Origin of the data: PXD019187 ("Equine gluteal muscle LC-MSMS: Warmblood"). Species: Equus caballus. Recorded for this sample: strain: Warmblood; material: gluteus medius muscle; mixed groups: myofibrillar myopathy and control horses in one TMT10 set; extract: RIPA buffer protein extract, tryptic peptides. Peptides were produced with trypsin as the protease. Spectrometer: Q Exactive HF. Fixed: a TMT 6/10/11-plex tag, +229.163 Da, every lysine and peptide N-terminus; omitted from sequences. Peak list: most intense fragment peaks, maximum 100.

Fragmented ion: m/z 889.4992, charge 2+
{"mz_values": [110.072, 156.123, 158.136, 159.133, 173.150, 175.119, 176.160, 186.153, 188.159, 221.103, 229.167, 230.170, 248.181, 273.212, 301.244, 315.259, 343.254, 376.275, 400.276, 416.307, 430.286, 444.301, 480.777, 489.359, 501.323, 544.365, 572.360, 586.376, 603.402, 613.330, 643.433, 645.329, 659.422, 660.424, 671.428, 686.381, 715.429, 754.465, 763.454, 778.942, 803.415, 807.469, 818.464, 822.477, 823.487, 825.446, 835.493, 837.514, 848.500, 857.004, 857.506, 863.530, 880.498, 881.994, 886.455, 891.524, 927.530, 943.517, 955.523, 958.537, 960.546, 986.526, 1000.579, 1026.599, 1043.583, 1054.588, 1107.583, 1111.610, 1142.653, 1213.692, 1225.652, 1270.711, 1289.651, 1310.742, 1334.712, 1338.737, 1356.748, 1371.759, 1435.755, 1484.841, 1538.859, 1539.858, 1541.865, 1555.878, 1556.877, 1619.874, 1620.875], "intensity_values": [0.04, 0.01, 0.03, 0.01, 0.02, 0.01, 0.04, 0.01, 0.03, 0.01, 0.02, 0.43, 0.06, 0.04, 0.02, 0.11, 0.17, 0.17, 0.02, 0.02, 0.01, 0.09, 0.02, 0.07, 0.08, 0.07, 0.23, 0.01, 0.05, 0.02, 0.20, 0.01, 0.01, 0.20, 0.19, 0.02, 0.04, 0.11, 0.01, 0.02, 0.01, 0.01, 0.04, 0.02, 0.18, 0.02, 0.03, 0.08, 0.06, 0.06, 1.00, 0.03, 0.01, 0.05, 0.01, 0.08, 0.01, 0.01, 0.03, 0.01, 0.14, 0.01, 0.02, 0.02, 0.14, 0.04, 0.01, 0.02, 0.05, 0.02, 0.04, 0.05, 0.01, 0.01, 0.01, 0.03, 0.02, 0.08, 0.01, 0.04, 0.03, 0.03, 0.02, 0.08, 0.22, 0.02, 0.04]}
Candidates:
  LTGAVM(ox)HYGNLK - 99%
PTMs: oxidation on M6 | Calculated monoisotopic mass: 1776.9962 Da | Cleavages seen: 11 of 11 | Measured neutral mass: 1776.984 Da | Residues whose order the peaks leave open: none
Marked peaks: {"y1+": 376.275, "y2+": 489.359, "y3+": 603.402, "y4+": 660.424, "y5+": 823.487, "y6+": 960.546, "y6++": 480.777, "y7+": 1107.583, "y10+": 1334.712, "y11+": 1435.755, "b1+": 343.254, "b2+": 444.301, "b3+": 501.323, "b4+": 572.360, "b5+": 671.428, "b6+": 818.464, "b7+": 955.523, "b10+": 1289.651, "b10++": 645.329, "y3-NH3+": 586.376, "y6-NH3+": 943.517, "y7-CH4SO+": 1043.583, "y8-CH4SO+": 1142.653, "y9-CH4SO+": 1213.692, "y10-CH4SO+": 1270.711, "y11-CH4SO+": 1371.759, "b6-CH4SO+": 754.465, "b7-CH4SO+": 891.524, "b8-CH4SO+": 1054.588, "b9-CH4SO+": 1111.610, "b10-CH4SO+": 1225.652, "b11-CH4SO+": 1338.737, "a1+": 315.259, "a2+": 416.307, "a4+": 544.365, "a5+": 643.433, "a7+": 927.530, "prec-CH4SO++": 857.506, "prec-H2O++": 880.498, "imm. H": 110.072, "whole tag": 230.170}